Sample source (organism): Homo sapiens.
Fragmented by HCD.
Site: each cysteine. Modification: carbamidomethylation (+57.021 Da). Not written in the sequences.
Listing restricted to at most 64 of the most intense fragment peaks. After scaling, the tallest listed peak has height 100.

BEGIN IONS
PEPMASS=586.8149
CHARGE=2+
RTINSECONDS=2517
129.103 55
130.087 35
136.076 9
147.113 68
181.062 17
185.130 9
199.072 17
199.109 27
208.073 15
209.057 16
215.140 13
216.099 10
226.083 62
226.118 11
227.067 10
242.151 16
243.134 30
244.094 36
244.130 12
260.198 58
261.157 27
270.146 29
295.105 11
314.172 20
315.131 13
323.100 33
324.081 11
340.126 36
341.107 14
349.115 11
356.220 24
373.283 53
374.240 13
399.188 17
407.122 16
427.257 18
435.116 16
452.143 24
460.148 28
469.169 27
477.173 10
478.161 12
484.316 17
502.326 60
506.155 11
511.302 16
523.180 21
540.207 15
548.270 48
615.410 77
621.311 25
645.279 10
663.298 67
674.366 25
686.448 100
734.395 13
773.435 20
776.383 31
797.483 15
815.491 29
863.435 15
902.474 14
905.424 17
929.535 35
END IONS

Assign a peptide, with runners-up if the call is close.
ENNEALELLK
Probability correct: 99%

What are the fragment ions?
147.113 [y1] | 260.198 [y2] | 373.283 [y3] | 502.326 [y4] | 615.410 [y5] | 686.448 [y6] | 815.491 [y7] | 929.535 [y8] | 244.094 [b2] | 129.103 [y1-H2O] | 130.087 [y1-NH3] | 484.316 [y4-H2O] | 797.483 [y7-H2O] | 226.083 [b2-H2O] | 227.067 [b2-NH3] | 340.126 [b3-H2O] | 341.107 [b3-NH3] | 469.169 [b4-H2O] | 540.207 [b5-H2O] | 216.099 [a2] | 185.130 [internal AL] | 215.140 [internal LE-CO] | 243.134 [internal LE] | 314.172 [internal EAL] | 315.131 [internal NEA] | 356.220 [internal LEL] | 427.257 [internal ALEL]

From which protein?
Beta-enolase (ENO3, P13929), residues 219 to 228.

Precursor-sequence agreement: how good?
Referenced to the computed m/z of 586.8115, the error is +5.8 ppm.

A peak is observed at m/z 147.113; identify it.
m/z 147.113 is due to y1, that is, the last residue (K), charge 1+.